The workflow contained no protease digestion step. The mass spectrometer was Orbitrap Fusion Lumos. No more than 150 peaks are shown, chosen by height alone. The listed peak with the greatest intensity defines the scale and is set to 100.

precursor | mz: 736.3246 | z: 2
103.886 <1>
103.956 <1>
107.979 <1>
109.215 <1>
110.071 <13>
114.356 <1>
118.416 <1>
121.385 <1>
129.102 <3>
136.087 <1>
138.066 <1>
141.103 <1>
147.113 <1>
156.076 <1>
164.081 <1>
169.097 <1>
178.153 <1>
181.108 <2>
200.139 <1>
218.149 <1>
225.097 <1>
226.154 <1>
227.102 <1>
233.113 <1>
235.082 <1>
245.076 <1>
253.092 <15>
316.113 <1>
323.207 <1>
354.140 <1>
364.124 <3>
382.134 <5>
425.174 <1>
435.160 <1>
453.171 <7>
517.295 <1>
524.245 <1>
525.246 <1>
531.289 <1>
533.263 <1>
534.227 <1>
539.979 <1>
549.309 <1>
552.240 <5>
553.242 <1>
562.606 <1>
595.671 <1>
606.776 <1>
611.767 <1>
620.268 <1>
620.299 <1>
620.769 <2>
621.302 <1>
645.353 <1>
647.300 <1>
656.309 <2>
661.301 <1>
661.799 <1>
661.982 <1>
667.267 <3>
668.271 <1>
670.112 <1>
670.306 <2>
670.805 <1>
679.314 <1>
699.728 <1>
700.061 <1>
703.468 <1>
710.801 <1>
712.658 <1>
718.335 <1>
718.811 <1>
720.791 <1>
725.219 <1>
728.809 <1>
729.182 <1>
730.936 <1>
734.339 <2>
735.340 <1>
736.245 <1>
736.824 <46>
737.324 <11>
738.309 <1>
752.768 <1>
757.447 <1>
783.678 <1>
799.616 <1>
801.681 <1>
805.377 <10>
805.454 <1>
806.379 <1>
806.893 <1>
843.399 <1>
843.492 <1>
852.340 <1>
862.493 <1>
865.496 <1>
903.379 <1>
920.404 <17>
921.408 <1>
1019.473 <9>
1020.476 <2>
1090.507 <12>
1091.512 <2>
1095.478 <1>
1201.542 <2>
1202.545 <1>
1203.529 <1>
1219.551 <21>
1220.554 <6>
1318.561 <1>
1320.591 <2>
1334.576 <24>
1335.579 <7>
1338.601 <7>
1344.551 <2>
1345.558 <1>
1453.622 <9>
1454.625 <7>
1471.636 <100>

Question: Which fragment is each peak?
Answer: [(805.377, "y7"), (920.404, "y8"), (1019.473, "y9"), (1090.507, "y10"), (1219.551, "y11"), (1334.576, "y12"), (253.092, "b2"), (382.134, "b3"), (453.171, "b4"), (552.240, "b5"), (667.267, "b6"), (903.379, "y8-NH3"), (1201.542, "y11-H2O"), (235.082, "b2-H2O"), (364.124, "b3-H2O"), (435.160, "b4-H2O"), (534.227, "b5-H2O"), (225.097, "a2"), (354.140, "a3"), (425.174, "a4"), (524.245, "a5"), (1471.636, "p"), (227.102, "internal EP"), (245.076, "internal DE"), (316.113, "internal DEA"), (110.071, "H immonium"), (525.246, "a5 13C"), (553.242, "b5 13C"), (668.271, "b6 13C"), (806.379, "y7 13C"), (921.408, "y8 13C"), (1020.476, "y9 13C"), (1091.512, "y10 13C"), (1202.545, "y11-H2O 13C"), (1220.554, "y11 13C"), (1335.579, "y12 13C")]

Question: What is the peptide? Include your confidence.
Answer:
1) HDEAVDRGEAEPF (98%)

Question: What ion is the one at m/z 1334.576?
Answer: That peak, m/z 1334.576, is y12: the last 12 residues (DEAVDRGEAEPF), charge 1+.

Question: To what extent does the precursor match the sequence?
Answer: By calculation the m/z is 736.3260, which means an error of -2.0 ppm.

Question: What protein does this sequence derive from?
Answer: Transporter (A5685_11075, A0A1A2RU94, Mycobacterium colombiense), residues 391 to 403; the same sequence is also encoded elsewhere (other genes: 1).